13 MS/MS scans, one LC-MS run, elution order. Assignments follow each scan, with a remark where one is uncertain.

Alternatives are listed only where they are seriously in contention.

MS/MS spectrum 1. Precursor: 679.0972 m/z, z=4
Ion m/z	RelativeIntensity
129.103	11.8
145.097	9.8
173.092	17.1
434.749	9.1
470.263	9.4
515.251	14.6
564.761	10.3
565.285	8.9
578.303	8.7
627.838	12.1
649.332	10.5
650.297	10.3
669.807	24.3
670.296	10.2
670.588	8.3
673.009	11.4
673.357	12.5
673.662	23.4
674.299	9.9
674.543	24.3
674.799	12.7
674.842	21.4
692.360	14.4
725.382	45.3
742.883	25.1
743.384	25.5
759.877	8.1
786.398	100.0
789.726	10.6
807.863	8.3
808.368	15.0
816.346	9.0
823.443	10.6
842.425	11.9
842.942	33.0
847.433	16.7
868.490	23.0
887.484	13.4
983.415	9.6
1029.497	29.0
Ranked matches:
* ATNGSKVADGQISTEVSEAPVANDKPK (prob. 0.90)
Ions assigned: 129.103 [y1-H2O]; 145.097 [a2]; 173.092 [b2]; 434.749 [y8^2]; 470.263 [y9^2]; 515.251 [b11^2]; 578.303 [y11^2]; 627.838 [y12^2]; 674.842 [precursor-NH3^4]; 692.360 [y13^2]; 742.883 [y14^2]; 743.384 [y14^2 13C]; 786.398 [y15^2]; 842.942 [y16^2]; 868.490 [y8]; 1029.497 [b11]

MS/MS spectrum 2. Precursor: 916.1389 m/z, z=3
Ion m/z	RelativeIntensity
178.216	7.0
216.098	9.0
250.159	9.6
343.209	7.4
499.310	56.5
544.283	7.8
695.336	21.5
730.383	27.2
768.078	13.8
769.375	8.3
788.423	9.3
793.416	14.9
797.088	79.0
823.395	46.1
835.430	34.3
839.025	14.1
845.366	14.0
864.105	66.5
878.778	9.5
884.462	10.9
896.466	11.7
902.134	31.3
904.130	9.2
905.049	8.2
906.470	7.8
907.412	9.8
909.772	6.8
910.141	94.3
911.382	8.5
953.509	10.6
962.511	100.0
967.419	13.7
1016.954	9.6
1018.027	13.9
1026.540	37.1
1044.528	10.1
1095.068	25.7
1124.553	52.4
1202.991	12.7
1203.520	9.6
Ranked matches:
* LEDSLHQPLQGSPTRPASAFDRPAR (prob. 0.90)
Ions assigned: 250.159 [y4^2]; 343.209 [y3]; 499.310 [y4]; 544.283 [y10^2]; 695.336 [b6]; 793.416 [y15^2]; 797.088 [y22^3]; 823.395 [b7]; 835.430 [y23^3]; 910.141 [precursor-H2O^3]; 953.509 [y18-H2O^2]; 962.511 [y18^2]; 1018.027 [y19-NH3^2]; 1026.540 [y19^2]; 1095.068 [y20^2]; 1124.553 [b21^2]

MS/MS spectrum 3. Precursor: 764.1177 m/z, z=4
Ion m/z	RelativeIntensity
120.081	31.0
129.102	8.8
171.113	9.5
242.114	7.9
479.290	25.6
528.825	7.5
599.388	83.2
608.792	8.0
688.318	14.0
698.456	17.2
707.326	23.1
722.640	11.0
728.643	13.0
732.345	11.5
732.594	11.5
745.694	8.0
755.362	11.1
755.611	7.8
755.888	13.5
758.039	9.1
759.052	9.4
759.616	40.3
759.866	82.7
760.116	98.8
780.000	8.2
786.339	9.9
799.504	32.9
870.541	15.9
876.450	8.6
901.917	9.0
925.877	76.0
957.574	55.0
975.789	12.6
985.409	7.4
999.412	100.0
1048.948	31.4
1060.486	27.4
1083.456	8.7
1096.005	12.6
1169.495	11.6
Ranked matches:
* KPVNYSQFDHSDSDDDFVSATVPLNKK (prob. 0.90)
Ions assigned: 120.081 [imm(F)]; 129.102 [y1-H2O]; 479.290 [y9^2]; 528.825 [y10^2]; 599.388 [y5]; 608.792 [b10^2]; 698.456 [y6]; 728.643 [b19^3]; 759.616 [precursor-H2O^4]; 759.866 [precursor-NH3^4]; 760.116 [precursor-NH3^4 13C]; 799.504 [y7]; 870.541 [y8]; 925.877 [b16^2]; 957.574 [y9]; 975.789 [y26^3]; 999.412 [b17^2]; 1048.948 [b18^2]; 1083.456 [b19-H2O^2]; 1169.495 [b21-H2O^2]

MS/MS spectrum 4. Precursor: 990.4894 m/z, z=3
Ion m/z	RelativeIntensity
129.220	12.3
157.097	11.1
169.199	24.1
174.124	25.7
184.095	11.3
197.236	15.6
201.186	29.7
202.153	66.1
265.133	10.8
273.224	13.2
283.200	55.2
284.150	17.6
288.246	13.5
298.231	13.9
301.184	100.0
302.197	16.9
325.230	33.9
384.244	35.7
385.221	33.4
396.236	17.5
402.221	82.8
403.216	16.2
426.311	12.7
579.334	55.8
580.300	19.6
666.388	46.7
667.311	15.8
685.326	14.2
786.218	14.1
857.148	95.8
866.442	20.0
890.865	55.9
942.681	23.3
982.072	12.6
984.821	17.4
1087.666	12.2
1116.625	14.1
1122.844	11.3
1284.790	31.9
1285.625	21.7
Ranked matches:
* NSVTPVQASSDSFYNKKSYSISPSFTK (prob. 0.60)
Ions assigned: 580.300 [b6-H2O]; 866.442 [b9-H2O]; 984.821 [precursor-NH3^3]

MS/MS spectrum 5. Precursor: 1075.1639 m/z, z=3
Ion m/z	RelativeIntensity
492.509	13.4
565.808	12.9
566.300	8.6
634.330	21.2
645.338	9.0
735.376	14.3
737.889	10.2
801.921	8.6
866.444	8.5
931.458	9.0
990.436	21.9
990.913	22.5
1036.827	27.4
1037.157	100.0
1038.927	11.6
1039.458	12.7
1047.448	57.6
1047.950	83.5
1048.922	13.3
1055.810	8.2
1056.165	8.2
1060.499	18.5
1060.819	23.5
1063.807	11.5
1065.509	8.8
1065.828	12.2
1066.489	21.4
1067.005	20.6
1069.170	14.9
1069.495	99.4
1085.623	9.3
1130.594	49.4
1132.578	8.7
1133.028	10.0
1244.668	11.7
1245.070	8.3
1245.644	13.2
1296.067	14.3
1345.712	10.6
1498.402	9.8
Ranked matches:
* DRYPIWENC(cam)EEEEKTNPGLQTPQFSR (prob. 0.90)
Ions assigned: 565.808 [y10^2]; 634.330 [y5]; 645.338 [b5]; 735.376 [y6]; 801.921 [y14^2]; 866.444 [y15^2]; 990.436 [b15^2]; 1036.827 [y25^3]; 1038.927 [b16-NH3^2]; 1047.448 [b16^2]; 1047.950 [b16^2 13C]; 1066.489 [y18-H2O^2]; 1067.005 [y18-NH3^2]; 1069.170 [precursor-H2O^3]; 1069.495 [precursor-NH3^3]; 1130.594 [y10]; 1244.668 [y11]; 1245.070 [b20^2]; 1345.712 [y12]

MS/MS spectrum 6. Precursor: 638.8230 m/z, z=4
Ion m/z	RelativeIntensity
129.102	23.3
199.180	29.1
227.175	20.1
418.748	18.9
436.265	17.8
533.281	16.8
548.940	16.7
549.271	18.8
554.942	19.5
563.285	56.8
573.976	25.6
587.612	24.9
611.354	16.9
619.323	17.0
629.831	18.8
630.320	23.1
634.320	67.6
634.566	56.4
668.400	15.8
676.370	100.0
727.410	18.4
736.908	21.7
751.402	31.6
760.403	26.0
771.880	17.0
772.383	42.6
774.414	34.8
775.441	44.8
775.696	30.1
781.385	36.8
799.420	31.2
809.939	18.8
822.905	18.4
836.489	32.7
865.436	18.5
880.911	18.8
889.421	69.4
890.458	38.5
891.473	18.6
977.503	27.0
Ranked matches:
* SKSLKDLVSAC(cam)GSGGNTDVLMEGVK (prob. 0.90)
Ions assigned: 129.102 [y1-H2O]; 436.265 [b8^2]; 554.942 [b17^3]; 563.285 [y5]; 634.320 [precursor-H2O^4]; 634.566 [precursor-NH3^4]; 676.370 [y6]; 772.383 [b16-H2O^2]; 775.441 [y7]; 781.385 [b16^2]; 822.905 [b17-H2O^2]; 880.911 [b18-NH3^2]; 889.421 [b18^2]; 890.458 [y8]

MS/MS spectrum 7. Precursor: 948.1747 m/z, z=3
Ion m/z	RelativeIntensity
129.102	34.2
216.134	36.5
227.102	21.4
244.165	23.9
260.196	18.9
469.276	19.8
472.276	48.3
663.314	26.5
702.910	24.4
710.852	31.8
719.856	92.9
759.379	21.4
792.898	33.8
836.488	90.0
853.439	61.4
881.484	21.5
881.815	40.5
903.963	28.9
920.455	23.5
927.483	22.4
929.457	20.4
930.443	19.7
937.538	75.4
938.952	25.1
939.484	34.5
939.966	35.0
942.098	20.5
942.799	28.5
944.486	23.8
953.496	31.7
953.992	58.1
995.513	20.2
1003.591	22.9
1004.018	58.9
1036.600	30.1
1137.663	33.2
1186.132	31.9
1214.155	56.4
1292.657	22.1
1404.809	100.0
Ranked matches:
* AESKPEEEEPAKLPAVTVTPAPVPDIK (prob. 0.90)
Ions assigned: 129.102 [y1-H2O]; 216.134 [int SK]; 227.102 [int PE]; 260.196 [y2]; 469.276 [y9^2]; 472.276 [y4]; 663.314 [b12^2]; 702.910 [y14^2]; 710.852 [b13-H2O^2]; 719.856 [b13^2]; 759.379 [b14-H2O^2]; 836.488 [y8]; 853.439 [b16^2]; 881.484 [y25^3]; 881.815 [y25^3 13C]; 903.963 [b17^2]; 937.538 [y9]; 944.486 [b18-H2O^2]; 953.496 [b18^2]; 953.992 [b18^2 13C]; 995.513 [b19-NH3^2]; 1004.018 [b19^2]; 1036.600 [y10]; 1137.663 [y11]; 1186.132 [b23^2]; 1214.155 [y23^2]; 1404.809 [y14]

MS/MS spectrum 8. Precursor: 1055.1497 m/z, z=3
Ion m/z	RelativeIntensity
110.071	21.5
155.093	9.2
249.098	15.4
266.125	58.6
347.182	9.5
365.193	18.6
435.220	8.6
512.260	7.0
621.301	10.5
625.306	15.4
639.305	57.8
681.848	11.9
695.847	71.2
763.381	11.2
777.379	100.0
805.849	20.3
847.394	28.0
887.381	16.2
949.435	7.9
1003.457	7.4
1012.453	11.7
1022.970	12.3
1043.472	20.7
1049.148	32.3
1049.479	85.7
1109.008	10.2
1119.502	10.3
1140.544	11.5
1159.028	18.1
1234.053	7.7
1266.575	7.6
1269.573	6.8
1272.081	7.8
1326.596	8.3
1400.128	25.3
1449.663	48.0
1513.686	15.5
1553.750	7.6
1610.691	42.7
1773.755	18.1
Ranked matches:
* HQVFNASLQDHIYPSC(cam)FGNTPEWNSSK (prob. 0.99)
Ions assigned: 110.071 [imm(H)]; 249.098 [b2-NH3]; 266.125 [b2]; 347.182 [b3-H2O]; 365.193 [b3]; 435.220 [y4]; 512.260 [b4]; 621.301 [y5]; 639.305 [b11^2]; 695.847 [b12^2]; 777.379 [b13^2]; 805.849 [y14^2]; 847.394 [y7]; 887.381 [y15^2]; 949.435 [b16^2]; 1012.453 [y17^2]; 1022.970 [b17^2]; 1049.148 [precursor-H2O^3]; 1049.479 [precursor-NH3^3]; 1119.502 [y10]; 1140.544 [b10]; 1159.028 [b20^2]; 1234.053 [y21^2]; 1266.575 [y11]; 1269.573 [y22^2]; 1272.081 [b22^2]; 1326.596 [y23^2]; 1400.128 [y24^2]; 1449.663 [y25^2]; 1513.686 [y26^2]; 1553.750 [b13]; 1610.691 [y14]; 1773.755 [y15]

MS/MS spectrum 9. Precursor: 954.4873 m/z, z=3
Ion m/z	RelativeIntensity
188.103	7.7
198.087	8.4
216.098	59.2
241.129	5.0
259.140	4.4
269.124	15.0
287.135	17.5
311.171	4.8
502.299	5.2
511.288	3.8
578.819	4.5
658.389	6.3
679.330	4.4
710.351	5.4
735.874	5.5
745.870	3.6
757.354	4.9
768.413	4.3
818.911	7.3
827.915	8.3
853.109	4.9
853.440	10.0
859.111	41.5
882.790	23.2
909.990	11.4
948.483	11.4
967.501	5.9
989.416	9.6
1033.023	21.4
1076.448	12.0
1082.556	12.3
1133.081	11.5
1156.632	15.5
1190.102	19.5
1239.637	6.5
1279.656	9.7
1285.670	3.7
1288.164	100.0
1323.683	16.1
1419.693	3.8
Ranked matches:
* NTAPVNTVMDSPVHLEPSSQVGVIQNK (prob. 0.99)
Ions assigned: 188.103 [a2]; 198.087 [b2-H2O]; 216.098 [b2]; 259.140 [a3]; 269.124 [b3-H2O]; 287.135 [b3]; 311.171 [int PVN]; 502.299 [y4]; 511.288 [int PVNTV]; 578.819 [y11^2]; 658.389 [y6]; 768.413 [y14^2]; 859.111 [y24^3]; 882.790 [y25^3]; 909.990 [y17^2]; 948.483 [precursor-H2O^3]; 967.501 [y18^2]; 1033.023 [y19^2]; 1082.556 [y20^2]; 1133.081 [y21^2]; 1156.632 [y11]; 1190.102 [y22^2]; 1239.637 [y23^2]; 1279.656 [y24-NH3^2]; 1285.670 [y12]; 1288.164 [y24^2]; 1323.683 [y25^2]

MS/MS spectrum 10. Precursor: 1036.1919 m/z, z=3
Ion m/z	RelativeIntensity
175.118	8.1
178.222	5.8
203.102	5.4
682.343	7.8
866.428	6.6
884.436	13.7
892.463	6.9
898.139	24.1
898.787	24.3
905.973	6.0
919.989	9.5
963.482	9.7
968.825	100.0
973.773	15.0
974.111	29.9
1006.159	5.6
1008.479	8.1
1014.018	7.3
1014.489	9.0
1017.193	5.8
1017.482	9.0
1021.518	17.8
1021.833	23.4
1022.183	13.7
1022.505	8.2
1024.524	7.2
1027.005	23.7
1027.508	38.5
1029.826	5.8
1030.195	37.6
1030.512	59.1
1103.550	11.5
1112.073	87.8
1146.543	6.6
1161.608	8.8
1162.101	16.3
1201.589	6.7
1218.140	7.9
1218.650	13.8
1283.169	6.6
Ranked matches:
* TTPDQELVPASEPVWERPWSVEEIRR (prob. 0.60)
Ions assigned: 175.118 [y1]; 203.102 [b2]; 682.343 [int PDQELV]; 866.428 [b8-H2O]; 884.436 [b8]; 919.989 [y14^2]; 963.482 [b9-H2O]; 968.825 [y24^3]; 1008.479 [b18-NH3^2]; 1030.195 [precursor-H2O^3]; 1030.512 [precursor-NH3^3]; 1103.550 [y18-NH3^2]; 1112.073 [y18^2]; 1161.608 [y19^2]; 1162.101 [y19^2 13C]; 1218.140 [y20^2]; 1218.650 [y20^2 13C]

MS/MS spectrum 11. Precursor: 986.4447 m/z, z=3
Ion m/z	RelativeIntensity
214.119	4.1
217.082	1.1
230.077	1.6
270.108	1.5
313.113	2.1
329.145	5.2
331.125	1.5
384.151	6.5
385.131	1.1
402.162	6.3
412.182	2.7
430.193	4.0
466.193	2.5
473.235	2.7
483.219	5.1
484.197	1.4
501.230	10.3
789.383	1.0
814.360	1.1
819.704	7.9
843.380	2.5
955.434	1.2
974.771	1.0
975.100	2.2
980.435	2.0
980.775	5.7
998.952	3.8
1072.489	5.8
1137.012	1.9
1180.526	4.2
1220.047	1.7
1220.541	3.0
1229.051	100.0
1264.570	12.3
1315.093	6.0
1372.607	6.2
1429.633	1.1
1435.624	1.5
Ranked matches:
* VNDTAPSEFSNWYTEALQDEEERAR (prob. 0.90)
Ions assigned: 214.119 [b2]; 217.082 [int DT]; 230.077 [int ND]; 313.113 [int NDT-H2O]; 329.145 [b3]; 331.125 [int NDT]; 402.162 [int NDTA]; 412.182 [b4-H2O]; 430.193 [b4]; 473.235 [a5]; 483.219 [b5-H2O]; 501.230 [b5]; 789.383 [y6]; 814.360 [b8]; 955.434 [y15^2]; 980.435 [precursor-H2O^3]; 980.775 [precursor-NH3^3]; 998.952 [y16^2]; 1072.489 [y17^2]; 1137.012 [y18^2]; 1180.526 [y19^2]; 1220.047 [y20-H2O^2]; 1220.541 [y20-NH3^2]; 1229.051 [y20^2]; 1264.570 [y21^2]; 1315.093 [y22^2]; 1372.607 [y23^2]; 1429.633 [y24^2]

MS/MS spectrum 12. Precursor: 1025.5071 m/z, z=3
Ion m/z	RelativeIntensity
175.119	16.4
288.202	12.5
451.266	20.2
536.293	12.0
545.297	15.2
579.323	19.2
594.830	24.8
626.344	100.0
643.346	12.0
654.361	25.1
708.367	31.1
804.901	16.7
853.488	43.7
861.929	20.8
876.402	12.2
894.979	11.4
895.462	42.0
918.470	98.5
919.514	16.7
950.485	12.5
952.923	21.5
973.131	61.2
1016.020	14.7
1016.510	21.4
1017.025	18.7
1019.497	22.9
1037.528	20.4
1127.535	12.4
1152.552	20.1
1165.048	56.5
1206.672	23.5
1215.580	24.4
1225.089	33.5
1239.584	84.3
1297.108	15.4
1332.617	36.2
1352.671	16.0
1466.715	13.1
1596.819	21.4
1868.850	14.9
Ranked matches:
* RIC(cam)PVPPVSTVTGDENISDSEIEQYLR (prob. 0.99)
Ions assigned: 175.119 [y1]; 288.202 [y2]; 451.266 [y3]; 545.297 [b10-H2O^2]; 579.323 [y4]; 594.830 [b11-H2O^2]; 626.344 [b5]; 654.361 [b12^2]; 708.367 [y5]; 804.901 [b15^2]; 861.929 [b16^2]; 918.470 [b17^2]; 919.514 [b8]; 950.485 [y7]; 1019.497 [b19^2]; 1037.528 [y8]; 1127.535 [b21^2]; 1152.552 [y9]; 1206.672 [b11]; 1225.089 [y22^2]; 1239.584 [y10]; 1352.671 [y11]; 1466.715 [y12]; 1868.850 [y16]

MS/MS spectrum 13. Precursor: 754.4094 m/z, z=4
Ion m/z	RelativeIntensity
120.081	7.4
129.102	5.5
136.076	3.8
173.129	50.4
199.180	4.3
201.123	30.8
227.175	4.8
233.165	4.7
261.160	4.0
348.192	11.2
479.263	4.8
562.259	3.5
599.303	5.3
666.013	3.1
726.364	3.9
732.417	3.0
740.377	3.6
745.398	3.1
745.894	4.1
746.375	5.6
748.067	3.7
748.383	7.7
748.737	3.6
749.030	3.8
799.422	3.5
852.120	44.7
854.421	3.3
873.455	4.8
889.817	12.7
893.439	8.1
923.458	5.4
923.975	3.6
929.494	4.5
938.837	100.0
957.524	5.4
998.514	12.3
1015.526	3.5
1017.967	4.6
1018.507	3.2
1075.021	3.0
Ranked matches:
* TVFLPAEVKAIGTEHDHVLPLQELAMR (prob. 0.90)
Ions assigned: 120.081 [imm(F)]; 173.129 [a2]; 201.123 [b2]; 233.165 [int FL-CO]; 261.160 [int FL]; 348.192 [b3]; 479.263 [y8^2]; 852.120 [y23^3]; 889.817 [y24^3]; 938.837 [y25^3]; 957.524 [y8]; 1015.526 [y18^2]

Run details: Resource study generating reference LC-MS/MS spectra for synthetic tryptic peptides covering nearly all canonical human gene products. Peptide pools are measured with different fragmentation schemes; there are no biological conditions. Fragmentation was done with HCD. The peptides are synthetic standards.